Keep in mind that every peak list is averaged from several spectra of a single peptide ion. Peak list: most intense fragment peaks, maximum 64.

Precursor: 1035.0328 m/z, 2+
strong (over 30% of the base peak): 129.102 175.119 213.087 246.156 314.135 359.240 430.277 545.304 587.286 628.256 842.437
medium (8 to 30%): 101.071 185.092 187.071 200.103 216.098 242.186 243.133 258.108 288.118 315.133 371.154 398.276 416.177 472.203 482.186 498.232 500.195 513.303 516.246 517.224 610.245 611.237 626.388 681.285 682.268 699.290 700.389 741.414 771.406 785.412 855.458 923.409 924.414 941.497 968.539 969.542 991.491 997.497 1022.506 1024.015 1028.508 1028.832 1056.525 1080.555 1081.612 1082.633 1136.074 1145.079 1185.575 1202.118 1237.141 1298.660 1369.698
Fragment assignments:
101.07,imm. Q
129.10,y1-H2O
498.23,b4-H2O
516.25,b4
587.29,b5
771.41,b7
785.41,y7
842.44,y8
941.50,y9
1056.53,y10
1185.58,y11
1298.66,y12
1369.70,y13
Assignment: VC[+57.0215]T[+42.0106]LALALEDVGPQAVQDK
Assignment confidence: 99%
Modifications: carbamidomethylation on C2 and acetylation on T3
Elemental formula: C89H149N23O31S
Monoisotopic mass: 2068.0511 Da
Bonds covered: 9 of 18
Order not fixed by the main ion series: V1-L4, P13-K19

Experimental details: The sample was sourced from Escherichia coli. The peptide ions were fragmented by HCD.